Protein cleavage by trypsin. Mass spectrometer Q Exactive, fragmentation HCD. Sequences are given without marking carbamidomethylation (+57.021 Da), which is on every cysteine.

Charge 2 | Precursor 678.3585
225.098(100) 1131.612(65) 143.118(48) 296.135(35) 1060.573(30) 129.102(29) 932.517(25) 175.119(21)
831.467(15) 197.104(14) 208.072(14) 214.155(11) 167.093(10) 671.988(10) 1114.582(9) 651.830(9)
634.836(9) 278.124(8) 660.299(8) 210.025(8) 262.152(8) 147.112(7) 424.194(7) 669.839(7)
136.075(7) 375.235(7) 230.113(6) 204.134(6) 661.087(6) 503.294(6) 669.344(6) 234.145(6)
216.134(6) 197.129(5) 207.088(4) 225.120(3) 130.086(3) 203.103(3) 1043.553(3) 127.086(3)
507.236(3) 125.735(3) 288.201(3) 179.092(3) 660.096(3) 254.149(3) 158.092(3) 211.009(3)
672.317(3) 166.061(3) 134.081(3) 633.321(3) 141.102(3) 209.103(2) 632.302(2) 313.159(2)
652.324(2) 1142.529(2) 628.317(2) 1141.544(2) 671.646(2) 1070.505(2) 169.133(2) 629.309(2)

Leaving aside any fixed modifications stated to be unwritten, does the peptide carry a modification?
None to report.

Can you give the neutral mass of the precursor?
1354.702 Da, which is the difference m/z − 1.00728 multiplied by 2.

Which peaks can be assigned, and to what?
y1 +R = 175.119, y2 +I = 288.201, y3 +S = 375.235, y4 +Q = 503.294, y7 +SQI = 831.467, y8 +T = 932.517, y9 +Q = 1060.573, y10 +A = 1131.612, y11++ +H = 634.836, b2 +SH = 225.098, b3 +A = 296.135, b4 +Q = 424.194, y1-NH3 = 158.092, y9-NH3 = 1043.553, y10-NH3 = 1114.582, b2-H2O = 207.088, b3-H2O = 278.124, b5-H2O = 507.236, a2 = 197.104, precursor-H2O++ = 669.344, precursor-NH3++ = 669.839, internal HA = 209.103, internal QT = 230.113

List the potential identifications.
SHAQTSQIQSIR [0.99]

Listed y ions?
y1, y2, y3, y4, y7, y8, y9, y10 and y11.

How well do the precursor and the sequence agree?
Compared with the calculated m/z (678.3549), the error amounts to +5.2 ppm.